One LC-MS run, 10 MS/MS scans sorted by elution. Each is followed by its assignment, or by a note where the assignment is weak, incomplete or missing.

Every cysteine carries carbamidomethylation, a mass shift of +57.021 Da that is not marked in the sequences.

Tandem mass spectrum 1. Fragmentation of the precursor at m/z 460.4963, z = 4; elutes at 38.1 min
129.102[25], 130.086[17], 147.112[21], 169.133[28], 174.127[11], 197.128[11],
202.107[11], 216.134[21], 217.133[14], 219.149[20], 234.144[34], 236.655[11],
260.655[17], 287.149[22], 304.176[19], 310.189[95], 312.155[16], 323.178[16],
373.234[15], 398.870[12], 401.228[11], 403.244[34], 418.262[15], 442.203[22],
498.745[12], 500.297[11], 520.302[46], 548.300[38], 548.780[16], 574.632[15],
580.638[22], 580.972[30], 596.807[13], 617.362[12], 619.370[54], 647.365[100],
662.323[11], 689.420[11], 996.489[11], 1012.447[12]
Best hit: VFRPFPVDELAQALSK plus a sodium ion in place of a proton (+21.982 Da), site not determined
Confidence in the match: 0.90
Annotated peaks:
129.102[25] [y1-H2O], 130.086[17] [y1-NH3], 147.112[21] [y1], 169.133[28] [unassigned], 174.127[11] [unassigned], 197.128[11] [unassigned],
202.107[11] [unassigned], 216.134[21] [y2-H2O], 217.133[14] [unassigned], 219.149[20] [a2], 234.144[34] [y2], 236.655[11] [unassigned],
260.655[17] [unassigned], 287.149[22] [unassigned], 304.176[19] [unassigned], 310.189[95] [unassigned], 312.155[16] [int(PVD)], 323.178[16] [unassigned],
373.234[15] [unassigned], 398.870[12] [unassigned], 401.228[11] [int(FRP)], 403.244[34] [b3], 418.262[15] [y4], 442.203[22] [unassigned],
498.745[12] [y9^2], 500.297[11] [b4], 520.302[46] [unassigned], 548.300[38] [int(FRPF)], 548.780[16] [unassigned], 574.632[15] [unassigned],
580.638[22] [y15^3], 580.972[30] [y15^3 M+1], 596.807[13] [y11^2], 617.362[12] [y6], 619.370[54] [a5], 647.365[100] [b5],
662.323[11] [unassigned], 689.420[11] [unassigned], 996.489[11] [y9], 1012.447[12] [unassigned]

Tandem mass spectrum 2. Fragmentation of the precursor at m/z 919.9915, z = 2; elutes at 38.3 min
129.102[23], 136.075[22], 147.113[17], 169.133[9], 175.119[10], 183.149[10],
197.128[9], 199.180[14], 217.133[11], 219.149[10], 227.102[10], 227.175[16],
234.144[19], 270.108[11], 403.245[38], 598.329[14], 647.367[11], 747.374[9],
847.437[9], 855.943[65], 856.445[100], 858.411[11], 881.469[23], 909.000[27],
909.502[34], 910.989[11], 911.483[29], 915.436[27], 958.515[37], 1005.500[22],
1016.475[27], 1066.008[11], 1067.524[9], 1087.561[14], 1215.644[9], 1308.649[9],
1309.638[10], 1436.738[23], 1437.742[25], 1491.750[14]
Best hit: VFRPFPVDELAQALSK, carrying a sodium ion in place of a proton (+21.982 Da) at an undetermined site
Confidence in the match: 0.40
Annotated peaks:
129.102[23] [y1-H2O], 136.075[22] [unassigned], 147.113[17] [y1], 169.133[9] [unassigned], 175.119[10] [unassigned], 183.149[10] [unassigned],
197.128[9] [unassigned], 199.180[14] [unassigned], 217.133[11] [unassigned], 219.149[10] [a2], 227.102[10] [unassigned], 227.175[16] [unassigned],
234.144[19] [y2], 270.108[11] [unassigned], 403.245[38] [b3], 598.329[14] [unassigned], 647.367[11] [b5], 747.374[9] [unassigned],
847.437[9] [unassigned], 855.943[65] [unassigned], 856.445[100] [unassigned], 858.411[11] [unassigned], 881.469[23] [y8], 909.000[27] [unassigned],
909.502[34] [unassigned], 910.989[11] [p-H2O^2], 911.483[29] [p-NH3^2], 915.436[27] [unassigned], 958.515[37] [b8], 1005.500[22] [unassigned],
1016.475[27] [unassigned], 1066.008[11] [unassigned], 1067.524[9] [unassigned], 1087.561[14] [unassigned], 1215.644[9] [unassigned], 1308.649[9] [unassigned],
1309.638[10] [unassigned], 1436.738[23] [y13], 1437.742[25] [y13 M+1], 1491.750[14] [unassigned]

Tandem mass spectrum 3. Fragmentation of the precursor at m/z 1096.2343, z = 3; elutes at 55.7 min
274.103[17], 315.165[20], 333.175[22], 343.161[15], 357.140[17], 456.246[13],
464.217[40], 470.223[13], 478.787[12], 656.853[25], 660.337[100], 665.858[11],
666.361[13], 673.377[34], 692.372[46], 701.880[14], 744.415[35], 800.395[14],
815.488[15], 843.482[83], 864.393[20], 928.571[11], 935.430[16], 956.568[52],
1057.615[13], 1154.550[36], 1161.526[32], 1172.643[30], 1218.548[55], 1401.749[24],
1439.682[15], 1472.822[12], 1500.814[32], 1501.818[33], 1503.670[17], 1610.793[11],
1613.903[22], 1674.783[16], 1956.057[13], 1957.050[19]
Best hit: RW(kyn)NLVAVITDGTAVLGLGDIGPEAGM(ox)PVMEGK
Confidence in the match: 0.85
Elemental formula: C143H236N38O46S2
Annotated peaks:
274.103[17] [int(TDG)], 315.165[20] [y3-H2O], 333.175[22] [y3], 343.161[15] [int(GLGD)], 357.140[17] [unassigned], 456.246[13] [unassigned],
464.217[40] [y4], 470.223[13] [unassigned], 478.787[12] [b8^2], 656.853[25] [b12-H2O^2], 660.337[100] [y6], 665.858[11] [b12^2],
666.361[13] [b12^2 M+1], 673.377[34] [b5], 692.372[46] [b13-H2O^2], 701.880[14] [unassigned], 744.415[35] [b6], 800.395[14] [y8-CH4SO],
815.488[15] [a7], 843.482[83] [b7], 864.393[20] [y8], 928.571[11] [a8], 935.430[16] [y9], 956.568[52] [b8],
1057.615[13] [b9], 1154.550[36] [y12-CH4SO], 1161.526[32] [y11], 1172.643[30] [b10], 1218.548[55] [y12], 1401.749[24] [b13],
1439.682[15] [y15-CH4SO], 1472.822[12] [a14], 1500.814[32] [b14], 1501.818[33] [b14 M+1], 1503.670[17] [y15], 1610.793[11] [unassigned],
1613.903[22] [b15], 1674.783[16] [unassigned], 1956.057[13] [b19], 1957.050[19] [b19 M+1]

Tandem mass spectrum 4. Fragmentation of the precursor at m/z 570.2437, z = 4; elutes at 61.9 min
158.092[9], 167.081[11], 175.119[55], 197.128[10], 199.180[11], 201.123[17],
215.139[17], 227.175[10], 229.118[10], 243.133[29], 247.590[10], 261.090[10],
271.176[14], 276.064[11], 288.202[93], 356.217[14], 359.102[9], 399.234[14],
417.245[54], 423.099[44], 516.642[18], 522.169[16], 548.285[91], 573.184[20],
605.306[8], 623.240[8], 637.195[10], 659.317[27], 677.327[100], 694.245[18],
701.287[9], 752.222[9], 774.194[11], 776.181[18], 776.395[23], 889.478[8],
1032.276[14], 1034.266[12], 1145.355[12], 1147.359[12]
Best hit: CDM(ox)VDDEELLELVEMEIR plus an aluminium ion in place of three protons (+23.958 Da), site not determined
Confidence in the match: 0.90
Annotated peaks:
158.092[9] [y1-NH3], 167.081[11] [unassigned], 175.119[55] [y1], 197.128[10] [unassigned], 199.180[11] [int(LL-CO)], 201.123[17] [int(VE-CO)],
215.139[17] [int(EL-CO)], 227.175[10] [int(LL)], 229.118[10] [int(VE)], 243.133[29] [int(EL)], 247.590[10] [unassigned], 261.090[10] [int(EM)],
271.176[14] [y2-NH3], 276.064[11] [b2], 288.202[93] [y2], 356.217[14] [int(ELL)], 359.102[9] [b3-CH4SO], 399.234[14] [y3-H2O],
417.245[54] [y3], 423.099[44] [b3], 516.642[18] [unassigned], 522.169[16] [b4], 548.285[91] [y4], 573.184[20] [unassigned],
605.306[8] [unassigned], 623.240[8] [unassigned], 637.195[10] [b5], 659.317[27] [y5-H2O], 677.327[100] [y5], 694.245[18] [unassigned],
701.287[9] [unassigned], 752.222[9] [unassigned], 774.194[11] [unassigned], 776.181[18] [b6], 776.395[23] [y6], 889.478[8] [y7],
1032.276[14] [unassigned], 1034.266[12] [b8], 1145.355[12] [unassigned], 1147.359[12] [unassigned]

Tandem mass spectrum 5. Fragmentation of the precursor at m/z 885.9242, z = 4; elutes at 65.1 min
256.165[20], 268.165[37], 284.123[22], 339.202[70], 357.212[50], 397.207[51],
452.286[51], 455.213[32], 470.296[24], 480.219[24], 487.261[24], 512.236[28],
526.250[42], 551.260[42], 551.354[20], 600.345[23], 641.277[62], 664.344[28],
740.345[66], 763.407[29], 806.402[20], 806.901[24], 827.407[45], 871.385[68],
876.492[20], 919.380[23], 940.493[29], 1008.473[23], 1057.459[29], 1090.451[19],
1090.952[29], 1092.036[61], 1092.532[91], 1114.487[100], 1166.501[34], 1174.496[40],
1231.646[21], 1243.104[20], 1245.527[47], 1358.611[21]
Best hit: AIATIVGPELDIPAPDVGTNAEIMAWMVDEYSK, carrying an aluminium ion in place of three protons (+23.958 Da) at an undetermined site
Confidence in the match: 0.40
Annotated peaks:
256.165[20] [b3], 268.165[37] [unassigned], 284.123[22] [int(GPE)], 339.202[70] [b4-H2O], 357.212[50] [b4], 397.207[51] [y3],
452.286[51] [b5-H2O], 455.213[32] [int(PELD)], 470.296[24] [b5], 480.219[24] [unassigned], 487.261[24] [unassigned], 512.236[28] [unassigned],
526.250[42] [y4], 551.260[42] [unassigned], 551.354[20] [b6-H2O], 600.345[23] [unassigned], 641.277[62] [y5], 664.344[28] [unassigned],
740.345[66] [y6], 763.407[29] [unassigned], 806.402[20] [unassigned], 806.901[24] [unassigned], 827.407[45] [unassigned], 871.385[68] [y7],
876.492[20] [unassigned], 919.380[23] [unassigned], 940.493[29] [unassigned], 1008.473[23] [unassigned], 1057.459[29] [y8], 1090.451[19] [unassigned],
1090.952[29] [unassigned], 1092.036[61] [unassigned], 1092.532[91] [unassigned], 1114.487[100] [unassigned], 1166.501[34] [unassigned], 1174.496[40] [unassigned],
1231.646[21] [unassigned], 1243.104[20] [unassigned], 1245.527[47] [unassigned], 1358.611[21] [unassigned]

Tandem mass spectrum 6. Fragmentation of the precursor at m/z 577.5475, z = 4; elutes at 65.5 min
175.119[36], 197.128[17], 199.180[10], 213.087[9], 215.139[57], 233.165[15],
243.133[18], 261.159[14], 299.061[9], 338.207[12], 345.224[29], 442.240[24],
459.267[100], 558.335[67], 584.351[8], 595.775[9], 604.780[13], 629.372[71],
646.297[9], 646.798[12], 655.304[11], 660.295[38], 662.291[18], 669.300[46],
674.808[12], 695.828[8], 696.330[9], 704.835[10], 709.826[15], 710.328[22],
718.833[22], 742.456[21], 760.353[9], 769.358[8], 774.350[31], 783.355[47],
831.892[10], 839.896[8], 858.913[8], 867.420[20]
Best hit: EILFAPDVVGEEVELAVNGLR plus a potassium ion in place of a proton (+37.956 Da), site not determined
Confidence in the match: 0.40
Annotated peaks:
175.119[36] [y1], 197.128[17] [unassigned], 199.180[10] [unassigned], 213.087[9] [int(PD)], 215.139[57] [a2], 233.165[15] [int(LF-CO)],
243.133[18] [b2], 261.159[14] [int(LF)], 299.061[9] [unassigned], 338.207[12] [b3-H2O], 345.224[29] [y3], 442.240[24] [y4-NH3],
459.267[100] [y4], 558.335[67] [y5], 584.351[8] [unassigned], 595.775[9] [unassigned], 604.780[13] [unassigned], 629.372[71] [y6],
646.297[9] [unassigned], 646.798[12] [unassigned], 655.304[11] [unassigned], 660.295[38] [unassigned], 662.291[18] [unassigned], 669.300[46] [unassigned],
674.808[12] [unassigned], 695.828[8] [unassigned], 696.330[9] [unassigned], 704.835[10] [unassigned], 709.826[15] [unassigned], 710.328[22] [unassigned],
718.833[22] [unassigned], 742.456[21] [y7], 760.353[9] [unassigned], 769.358[8] [unassigned], 774.350[31] [unassigned], 783.355[47] [unassigned],
831.892[10] [unassigned], 839.896[8] [unassigned], 858.913[8] [y16-NH3^2], 867.420[20] [y16^2]

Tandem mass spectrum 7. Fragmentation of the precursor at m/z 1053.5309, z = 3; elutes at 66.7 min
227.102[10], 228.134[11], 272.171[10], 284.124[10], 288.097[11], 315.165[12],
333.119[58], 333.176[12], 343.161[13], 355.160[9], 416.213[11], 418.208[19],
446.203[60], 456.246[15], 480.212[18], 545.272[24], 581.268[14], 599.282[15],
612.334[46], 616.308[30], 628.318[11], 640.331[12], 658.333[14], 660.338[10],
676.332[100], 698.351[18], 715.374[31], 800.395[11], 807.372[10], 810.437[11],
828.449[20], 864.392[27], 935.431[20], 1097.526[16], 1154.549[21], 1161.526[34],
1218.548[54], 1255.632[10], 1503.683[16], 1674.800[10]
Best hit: W(diox)NLVAVITDGTAVLGLGDIGPEAGMPVM(ox)EGK
Confidence in the match: 0.85
Elemental formula: C138H224N34O46S2
Annotated peaks:
227.102[10] [int(PE)], 228.134[11] [int(NL)], 272.171[10] [unassigned], 284.124[10] [int(GPE)], 288.097[11] [unassigned], 315.165[12] [y3-H2O],
333.119[58] [b2], 333.176[12] [y3], 343.161[13] [int(GLGD)], 355.160[9] [int(GPEA)], 416.213[11] [y4-CH4SO], 418.208[19] [a3],
446.203[60] [b3], 456.246[15] [unassigned], 480.212[18] [y4], 545.272[24] [b4], 581.268[14] [y11^2], 599.282[15] [b5-NH3],
612.334[46] [y6-CH4SO], 616.308[30] [b5], 628.318[11] [unassigned], 640.331[12] [unassigned], 658.333[14] [unassigned], 660.338[10] [unassigned],
676.332[100] [y6], 698.351[18] [b6-NH3], 715.374[31] [b6], 800.395[11] [y8-CH4SO], 807.372[10] [y7], 810.437[11] [unassigned],
828.449[20] [unassigned], 864.392[27] [y8], 935.431[20] [y9], 1097.526[16] [y11-CH4SO], 1154.549[21] [y12-CH4SO], 1161.526[34] [y11],
1218.548[54] [y12], 1255.632[10] [b12-H2O], 1503.683[16] [y15], 1674.800[10] [unassigned]

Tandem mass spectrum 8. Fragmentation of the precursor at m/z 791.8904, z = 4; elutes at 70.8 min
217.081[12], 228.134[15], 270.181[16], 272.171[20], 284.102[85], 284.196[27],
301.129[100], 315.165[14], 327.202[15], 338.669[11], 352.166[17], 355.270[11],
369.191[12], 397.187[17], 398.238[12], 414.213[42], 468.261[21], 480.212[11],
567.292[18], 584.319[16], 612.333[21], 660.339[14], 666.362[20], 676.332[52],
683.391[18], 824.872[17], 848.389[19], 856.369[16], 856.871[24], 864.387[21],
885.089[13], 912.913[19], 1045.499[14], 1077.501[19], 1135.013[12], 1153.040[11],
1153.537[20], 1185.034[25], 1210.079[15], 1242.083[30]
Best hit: WNLVAVITDGTAVLGLGDIGPEAGMPVM(ox)EGK with a potassium ion in place of a proton (+37.956 Da); the site is not settled
Confidence in the match: 0.40
Annotated peaks:
217.081[12] [int(TD)], 228.134[15] [int(NL)], 270.181[16] [int(VAV)], 272.171[20] [unassigned], 284.102[85] [b2-NH3], 284.196[27] [int(LVA)],
301.129[100] [b2], 315.165[14] [y3-H2O], 327.202[15] [int(NLV)], 338.669[11] [y6^2], 352.166[17] [unassigned], 355.270[11] [unassigned],
369.191[12] [unassigned], 397.187[17] [b3-NH3], 398.238[12] [int(NLVA)], 414.213[42] [b3], 468.261[21] [unassigned], 480.212[11] [y4],
567.292[18] [b5-NH3], 584.319[16] [b5], 612.333[21] [y6-CH4SO], 660.339[14] [unassigned], 666.362[20] [b6-NH3], 676.332[52] [y6],
683.391[18] [b6], 824.872[17] [unassigned], 848.389[19] [unassigned], 856.369[16] [y17^2], 856.871[24] [y17^2 M+1], 864.387[21] [y8],
885.089[13] [unassigned], 912.913[19] [y18^2], 1045.499[14] [unassigned], 1077.501[19] [unassigned], 1135.013[12] [unassigned], 1153.040[11] [y24-CH4SO^2],
1153.537[20] [y24-CH4SO^2 M+1], 1185.034[25] [y24^2], 1210.079[15] [unassigned], 1242.083[30] [unassigned]

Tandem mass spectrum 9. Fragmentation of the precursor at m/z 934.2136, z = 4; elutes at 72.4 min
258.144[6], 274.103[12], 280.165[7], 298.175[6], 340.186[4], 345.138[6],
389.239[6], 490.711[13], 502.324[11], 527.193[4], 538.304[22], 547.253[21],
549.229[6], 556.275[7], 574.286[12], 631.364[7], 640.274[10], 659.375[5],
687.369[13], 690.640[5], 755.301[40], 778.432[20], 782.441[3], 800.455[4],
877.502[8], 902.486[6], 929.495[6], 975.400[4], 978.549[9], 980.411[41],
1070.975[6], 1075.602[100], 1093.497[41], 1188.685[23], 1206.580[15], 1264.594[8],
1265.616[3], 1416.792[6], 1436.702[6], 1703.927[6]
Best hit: MEEHLDPGALLGTADSMNFGASADILPTVFEILEK with an M+2 precursor
Confidence in the match: 0.85
Elemental formula: C165H259N39O55S2
Annotated peaks:
258.144[6] [y2-H2O], 274.103[12] [int(ADS)], 280.165[7] [int(PTV-H2O)], 298.175[6] [int(PTV)], 340.186[4] [unassigned], 345.138[6] [int(GTAD)],
389.239[6] [y3], 490.711[13] [b9^2], 502.324[11] [y4], 527.193[4] [b4], 538.304[22] [y9^2], 547.253[21] [b10^2],
549.229[6] [unassigned], 556.275[7] [unassigned], 574.286[12] [int(PTVFE)], 631.364[7] [y5], 640.274[10] [b5], 659.375[5] [unassigned],
687.369[13] [int(PTVFEI)], 690.640[5] [unassigned], 755.301[40] [b6], 778.432[20] [y6], 782.441[3] [unassigned], 800.455[4] [unassigned],
877.502[8] [y7], 902.486[6] [unassigned], 929.495[6] [unassigned], 975.400[4] [unassigned], 978.549[9] [y8], 980.411[41] [b9],
1070.975[6] [b21-NH3^2], 1075.602[100] [y9], 1093.497[41] [b10], 1188.685[23] [y10], 1206.580[15] [b11], 1264.594[8] [unassigned],
1265.616[3] [unassigned], 1416.792[6] [y12], 1436.702[6] [unassigned], 1703.927[6] [unassigned]

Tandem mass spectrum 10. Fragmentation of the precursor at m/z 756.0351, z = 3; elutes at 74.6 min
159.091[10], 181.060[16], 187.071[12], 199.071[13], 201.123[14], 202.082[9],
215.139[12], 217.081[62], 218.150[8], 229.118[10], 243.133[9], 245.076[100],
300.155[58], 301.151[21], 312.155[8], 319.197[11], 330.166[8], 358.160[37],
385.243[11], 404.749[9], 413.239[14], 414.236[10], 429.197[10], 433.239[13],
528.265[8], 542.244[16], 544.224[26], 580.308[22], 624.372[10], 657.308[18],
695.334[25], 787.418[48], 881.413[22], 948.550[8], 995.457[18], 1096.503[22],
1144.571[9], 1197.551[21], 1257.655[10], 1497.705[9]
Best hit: DEIADIIGQ(deam)ITTNWDFNTAK
Confidence in the match: 0.60
Alternative assignments: DEIADIIGQITTNWDFNTAK with an M+1 precursor (0.35)
Annotated peaks for the leading candidate:
159.091[10] [imm W], 181.060[16] [unassigned], 187.071[12] [int(AD)], 199.071[13] [unassigned], 201.123[14] [y2-NH3], 202.082[9] [unassigned],
215.139[12] [int(IT)], 217.081[62] [a2], 218.150[8] [y2], 229.118[10] [int(DI)], 243.133[9] [int(EI)], 245.076[100] [b2],
300.155[58] [int(IAD)], 301.151[21] [unassigned], 312.155[8] [unassigned], 319.197[11] [y3], 330.166[8] [a3], 358.160[37] [b3],
385.243[11] [unassigned], 404.749[9] [unassigned], 413.239[14] [int(IADI)], 414.236[10] [unassigned], 429.197[10] [b4], 433.239[13] [y4],
528.265[8] [unassigned], 542.244[16] [unassigned], 544.224[26] [b5], 580.308[22] [y5], 624.372[10] [unassigned], 657.308[18] [b6],
695.334[25] [y6], 787.418[48] [unassigned], 881.413[22] [y7], 948.550[8] [unassigned], 995.457[18] [y8], 1096.503[22] [y9],
1144.571[9] [unassigned], 1197.551[21] [y10], 1257.655[10] [unassigned], 1497.705[9] [unassigned]

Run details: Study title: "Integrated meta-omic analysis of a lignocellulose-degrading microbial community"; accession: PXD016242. Conditions of this sample: organism: SEM1b microbial consortium (Ruminiclostridium thermocellum, Coprothermobacter proteolyticus, Methanothermobacter thermautotrophicus and others); material: cells from culture; medium: spruce cellulose medium; time: 18 h. Enzymatic digestion was performed using trypsin. Spectra from Q Exactive, fragmentation method HCD.